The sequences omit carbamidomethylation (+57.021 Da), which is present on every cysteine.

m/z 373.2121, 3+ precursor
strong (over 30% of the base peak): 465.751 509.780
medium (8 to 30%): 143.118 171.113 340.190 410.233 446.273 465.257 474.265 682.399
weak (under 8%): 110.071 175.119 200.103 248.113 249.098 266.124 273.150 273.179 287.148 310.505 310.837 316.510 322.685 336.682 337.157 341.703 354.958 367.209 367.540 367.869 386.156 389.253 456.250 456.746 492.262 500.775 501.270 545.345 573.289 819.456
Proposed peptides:
  VAQHHVGTLR [0.99]
Mods: none
Error: -0.7 ppm
Share of listed intensity explained: 91%
Measured neutral mass: 1116.614 Da
Labelled peaks:
175.119: y1+
389.253: y3+
446.273: y4+
545.345: y5+
682.399: y6+
341.703: y6++
819.456: y7+
410.233: y7++
474.265: y8++
316.510: y8+++
509.780: y9++
340.190: y9+++
171.113: b2+
573.289: b5+
287.148: b5++
336.682: b6++
465.257: y8-H2O++
465.751: y8-NH3++
500.775: y9-H2O++
501.270: y9-NH3++
143.118: a2+
367.209: prec-H2O+++
367.540: prec-NH3+++
200.103: AQ internal
266.124: QH internal
110.071: H immonium

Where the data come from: Conditions of this sample: run type: standard. Precursor fragmentation: HCD. The sample consists of synthetic peptides.